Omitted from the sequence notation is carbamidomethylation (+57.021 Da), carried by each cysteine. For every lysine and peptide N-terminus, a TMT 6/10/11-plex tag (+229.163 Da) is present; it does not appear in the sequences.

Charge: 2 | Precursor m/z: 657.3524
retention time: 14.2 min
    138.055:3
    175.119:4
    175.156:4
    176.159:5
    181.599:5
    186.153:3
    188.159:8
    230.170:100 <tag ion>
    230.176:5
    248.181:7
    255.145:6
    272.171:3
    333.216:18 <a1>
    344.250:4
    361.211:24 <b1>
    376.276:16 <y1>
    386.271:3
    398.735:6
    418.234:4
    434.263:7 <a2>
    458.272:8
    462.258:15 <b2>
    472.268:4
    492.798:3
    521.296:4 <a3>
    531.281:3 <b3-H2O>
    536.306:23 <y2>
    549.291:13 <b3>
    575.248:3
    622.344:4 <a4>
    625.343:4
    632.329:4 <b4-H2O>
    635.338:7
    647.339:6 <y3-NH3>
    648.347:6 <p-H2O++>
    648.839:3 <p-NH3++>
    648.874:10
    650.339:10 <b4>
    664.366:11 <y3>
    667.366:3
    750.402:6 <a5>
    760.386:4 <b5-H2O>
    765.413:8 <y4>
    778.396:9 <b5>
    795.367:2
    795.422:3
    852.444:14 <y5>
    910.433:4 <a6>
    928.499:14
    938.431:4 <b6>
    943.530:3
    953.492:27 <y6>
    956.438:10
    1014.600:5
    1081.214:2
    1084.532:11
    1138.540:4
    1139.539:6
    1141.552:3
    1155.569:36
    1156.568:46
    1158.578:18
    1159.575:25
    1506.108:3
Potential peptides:
* MTSTQCK: confident
Chemical formula: C48[13C]8H98N12[15N]2O17S2
Theoretical neutral mass: 1312.6885 Da
Mass error: +1.3 ppm
From protein: Ribonuclease 4 (Rnase4, O55004)
Stretches of unproven order: none

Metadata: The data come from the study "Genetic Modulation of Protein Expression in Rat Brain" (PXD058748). Organism: Rattus norvegicus. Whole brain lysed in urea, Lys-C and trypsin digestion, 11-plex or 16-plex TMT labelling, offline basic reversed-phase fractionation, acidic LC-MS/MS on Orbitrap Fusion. Recorded for this sample: material: whole brain. Proteolysis was carried out with trypsin. Run on Orbitrap Fusion, fragmented with HCD.